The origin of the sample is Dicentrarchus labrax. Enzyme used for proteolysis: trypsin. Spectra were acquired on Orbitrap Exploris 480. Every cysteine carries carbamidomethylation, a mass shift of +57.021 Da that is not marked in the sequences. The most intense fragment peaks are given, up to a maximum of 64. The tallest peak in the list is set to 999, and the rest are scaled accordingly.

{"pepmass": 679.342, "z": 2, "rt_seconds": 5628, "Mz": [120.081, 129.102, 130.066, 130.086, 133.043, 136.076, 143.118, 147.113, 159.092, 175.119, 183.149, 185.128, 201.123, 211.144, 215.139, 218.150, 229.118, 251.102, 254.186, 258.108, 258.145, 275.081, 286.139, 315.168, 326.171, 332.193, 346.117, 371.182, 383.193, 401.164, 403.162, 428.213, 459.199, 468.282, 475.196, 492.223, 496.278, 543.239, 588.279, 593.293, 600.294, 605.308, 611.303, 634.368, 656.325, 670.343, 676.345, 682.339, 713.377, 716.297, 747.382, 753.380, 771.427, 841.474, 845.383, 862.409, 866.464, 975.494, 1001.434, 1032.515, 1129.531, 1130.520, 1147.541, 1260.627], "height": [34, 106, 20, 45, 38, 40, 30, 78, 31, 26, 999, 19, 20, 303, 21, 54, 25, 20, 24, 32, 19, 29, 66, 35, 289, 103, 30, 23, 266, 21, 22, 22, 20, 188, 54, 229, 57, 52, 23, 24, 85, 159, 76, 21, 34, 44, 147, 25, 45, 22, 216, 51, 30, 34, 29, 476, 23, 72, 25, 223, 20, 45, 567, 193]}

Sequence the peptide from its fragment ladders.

In neutral form, the 2+ precursor at m/z 679.342 has a mass of 1356.669 Da.

y ions, from the C-terminus, starting at water plus a proton (19.018):
y1 147.113: +128.095 = K
y2 218.150: +71.037 = A
y3 332.193: +114.043 = N
y4 492.223: +160.030 = C(+57.02)
y5 605.308: +113.085 = L/I
y6 676.345: +71.037 = A
y7 747.382: +71.037 = A
y8 862.409: +115.027 = D
y9 975.494: +113.085 = L/I
y10 1032.515: +57.021 = G
y11 1147.541: +115.026 = D
y12 1260.627: +113.086 = L/I
Remainder from the last y ion to MH+: 97.05 = P

The b ladder begins at 1.007 (a proton) and is read from the N-terminus:
b2 211.144: +210.137 = tentatively L/I + P, order unknown
b3 326.171: +115.027 = D
b4 383.193: +57.022 = G
b5 496.278: +113.085 = L/I
b6 611.303: +115.025 = D
b7 682.339: +71.036 = A
b8 753.380: +71.041 = A
b9 866.464: +113.084 = L/I

For the matched peptide, PLDGIDAALCNAK, the calculated mass is 1356.671 Da. Note that the steps do not separate L from I.

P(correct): 0.99
Assigned peaks: 147.113 (y1), 218.150 (y2), 332.193 (y3), 492.223 (y4), 605.308 (y5), 676.345 (y6), 747.382 (y7), 862.409 (y8), 975.494 (y9), 1032.515 (y10), 1147.541 (y11), 1260.627 (y12), 211.144 (b2), 326.171 (b3), 383.193 (b4), 496.278 (b5), 611.303 (b6), 682.339 (b7), 753.380 (b8), 866.464 (b9), 129.102 (y1-18), 130.086 (y1-17), 201.123 (y2-17), 315.168 (y3-17), 475.196 (y4-17), 588.279 (y5-17), 845.383 (y8-17), 1129.531 (y11-18), 1130.520 (y11-17), 593.293 (b6-18), 183.149 (a2), 468.282 (a5), 670.343 (parent-18^2+), 185.128 (int(AL)), 229.118 (int(LD)), 258.108 (int(DAA)), 275.081 (int(CN)), 286.139 (int(LDG)), 346.117 (int(CNA)), 401.164 (int(DGID)), 459.199 (int(ALCN)), 133.043 (immonium C(cam))